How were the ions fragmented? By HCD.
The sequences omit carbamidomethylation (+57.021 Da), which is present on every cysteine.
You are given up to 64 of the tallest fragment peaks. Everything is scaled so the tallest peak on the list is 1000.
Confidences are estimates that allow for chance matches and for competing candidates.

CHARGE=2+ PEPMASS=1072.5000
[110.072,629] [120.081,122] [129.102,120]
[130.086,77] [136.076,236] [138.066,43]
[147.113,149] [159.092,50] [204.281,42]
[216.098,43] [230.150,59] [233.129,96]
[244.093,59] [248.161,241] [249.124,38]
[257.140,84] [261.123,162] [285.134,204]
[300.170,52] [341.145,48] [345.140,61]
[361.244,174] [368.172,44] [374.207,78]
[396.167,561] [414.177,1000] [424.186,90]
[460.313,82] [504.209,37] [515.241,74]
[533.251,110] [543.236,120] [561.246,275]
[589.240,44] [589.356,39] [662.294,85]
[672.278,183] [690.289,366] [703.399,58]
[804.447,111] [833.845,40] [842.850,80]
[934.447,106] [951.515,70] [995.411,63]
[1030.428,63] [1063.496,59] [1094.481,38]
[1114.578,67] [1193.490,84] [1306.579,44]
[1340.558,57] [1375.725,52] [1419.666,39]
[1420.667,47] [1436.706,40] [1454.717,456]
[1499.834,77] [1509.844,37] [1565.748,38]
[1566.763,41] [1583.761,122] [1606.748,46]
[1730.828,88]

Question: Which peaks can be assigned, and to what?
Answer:
147.11	y1 +K
248.16	y2 +T
361.24	y3 +L
460.31	y4 +V
589.36	y5 +E
703.40	y6 +N
804.45	y7 +T
951.52	y8 +F
1114.58	y9 +Y
1454.72	y12 +PNE
1583.76	y13 +E
1730.83	y14 +F
934.45	y15^2+ +H
414.18	b3 +EFH
561.25	b4 +F
690.29	b5 +E
1030.43	b8 +PNE
1193.49	b9 +Y
1340.56	b10 +F
842.85	b13^2+ +TNE
129.10	y1-H2O
130.09	y1-NH3
230.15	y2-H2O
1436.71	y12-H2O
1565.75	y13-H2O
396.17	b3-H2O
543.24	b4-H2O
672.28	b5-H2O
833.85	b13-H2O^2+
249.12	a2
533.25	a4
662.29	a5
1063.50	prec-H2O^2+
216.10	int TN
244.09	int NE
257.14	int FH-CO
285.13	int FH
341.15	int EPN
345.14	int TNE
504.21	int PNEY
110.07	H immonium
120.08	F immonium
136.08	Y immonium
1566.76	y13-H2O iso1

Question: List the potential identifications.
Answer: EFHFEPNEYFTNEVLTK (prob. 0.99)

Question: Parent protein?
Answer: Nucleosome assembly protein 1-like 1 (NAP1L1, P55209), residues 215 to 231.

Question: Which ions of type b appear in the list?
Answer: b3, b4, b5, b8, b9, b10 and b13.